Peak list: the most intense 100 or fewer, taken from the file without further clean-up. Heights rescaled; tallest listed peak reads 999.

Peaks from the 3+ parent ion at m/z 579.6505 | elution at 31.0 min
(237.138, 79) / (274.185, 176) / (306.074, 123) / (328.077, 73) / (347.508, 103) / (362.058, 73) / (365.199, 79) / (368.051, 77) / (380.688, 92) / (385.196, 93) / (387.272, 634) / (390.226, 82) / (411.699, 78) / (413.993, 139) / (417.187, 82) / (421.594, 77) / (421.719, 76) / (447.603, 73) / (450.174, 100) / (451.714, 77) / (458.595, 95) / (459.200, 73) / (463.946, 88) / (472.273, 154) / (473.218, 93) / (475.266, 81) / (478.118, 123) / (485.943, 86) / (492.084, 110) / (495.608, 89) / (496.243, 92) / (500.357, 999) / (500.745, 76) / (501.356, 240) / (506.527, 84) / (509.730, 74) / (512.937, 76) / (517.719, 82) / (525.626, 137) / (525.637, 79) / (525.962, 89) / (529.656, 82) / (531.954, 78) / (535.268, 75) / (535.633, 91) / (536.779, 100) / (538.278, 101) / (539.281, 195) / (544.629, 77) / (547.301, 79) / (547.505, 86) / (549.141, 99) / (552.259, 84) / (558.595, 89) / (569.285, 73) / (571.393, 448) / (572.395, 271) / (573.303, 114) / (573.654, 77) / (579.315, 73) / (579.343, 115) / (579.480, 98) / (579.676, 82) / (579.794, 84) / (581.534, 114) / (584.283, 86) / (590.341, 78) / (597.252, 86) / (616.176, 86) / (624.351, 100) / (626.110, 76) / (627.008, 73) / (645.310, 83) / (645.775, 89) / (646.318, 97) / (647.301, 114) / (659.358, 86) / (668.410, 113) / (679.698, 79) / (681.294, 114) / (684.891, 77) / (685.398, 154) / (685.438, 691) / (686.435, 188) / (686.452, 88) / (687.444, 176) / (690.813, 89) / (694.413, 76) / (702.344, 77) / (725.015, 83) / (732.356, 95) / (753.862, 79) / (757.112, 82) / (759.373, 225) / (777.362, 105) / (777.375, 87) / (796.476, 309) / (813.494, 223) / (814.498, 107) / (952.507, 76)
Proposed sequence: EKLGEYGFQNAILVR 95%; else EKLGEYGFQNALIVR 5%
I/L variants: identical fragment masses.
Mods: none | Chemical formula: C79H125N21O23 | Precursor mass error: +2.3 ppm | Explained intensity: 41% | Bond coverage: 7 of 14 | Residues the ladder does not order: E1-G7, V14-R15
Peak assignments, assuming the first: 500.357 -> y4, 685.438 -> y6, 387.272 -> y3, 571.393 -> y5, 796.476 -> y7-17, 572.395 -> y5 isotope, 501.356 -> y4 isotope, 759.373 -> b7-18, 813.494 -> y7, 539.281 -> b5-18, 686.435 -> y6 isotope, 274.185 -> y2, 472.273 -> y8-17(2+), 668.410 -> y6-17, 814.498 -> y7 isotope, 777.375 -> b7, 702.344 -> b6-18

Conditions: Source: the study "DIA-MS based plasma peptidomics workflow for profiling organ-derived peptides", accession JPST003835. Organism of origin: Mus musculus. Endogenous peptide extraction from mouse plasma (6 µL equivalent) and organs (400 µg equivalent); timsTOF HT LC-MS with DDA and DIA acquisition; some liver DDA runs compare precursor charge ranges 1-5 and 2-5. Sample details: material: kidney; extract: endogenous peptide extract. No digest: the peptides were measured without adding a protease. The instrument was timsTOF HT.